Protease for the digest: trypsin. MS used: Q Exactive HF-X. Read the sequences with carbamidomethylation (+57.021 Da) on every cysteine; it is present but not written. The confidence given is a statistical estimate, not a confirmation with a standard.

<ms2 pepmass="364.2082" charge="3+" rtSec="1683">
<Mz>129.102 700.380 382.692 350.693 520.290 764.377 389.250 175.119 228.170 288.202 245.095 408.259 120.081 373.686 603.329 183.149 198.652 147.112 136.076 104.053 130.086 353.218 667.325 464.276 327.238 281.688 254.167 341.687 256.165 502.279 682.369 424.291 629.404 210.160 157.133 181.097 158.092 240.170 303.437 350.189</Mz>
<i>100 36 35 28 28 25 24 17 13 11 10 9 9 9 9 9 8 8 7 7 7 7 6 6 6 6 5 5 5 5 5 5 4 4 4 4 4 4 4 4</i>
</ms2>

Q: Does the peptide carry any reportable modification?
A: Yes, modified as follows: oxidation on M5.

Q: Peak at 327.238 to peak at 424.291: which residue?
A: With a residue mass of 97.053, proline (P) matches the gap of 97.053.

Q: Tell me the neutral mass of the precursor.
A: 1089.603 Da = 3 × (m/z − 1.00728).

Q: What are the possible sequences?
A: VKVPM[Oxidation]MTLR
Confidence: almost certain, 98%
Runners-up: nothing close

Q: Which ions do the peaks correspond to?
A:
104.053	M immonium
158.092	y1-NH3
175.119	y1
210.160	b2-H2O
228.170	b2
288.202	y2
327.238	b3
350.693	y6-CH4SO²⁺
373.686	y6-H2O²⁺
382.692	y6²⁺
389.250	y3
424.291	b4
502.279	y4-H2O
520.290	y4
603.329	y5-CH4SO
667.325	y5
700.380	y6-CH4SO
764.377	y6

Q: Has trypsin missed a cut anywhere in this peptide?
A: 1 missed, following K2.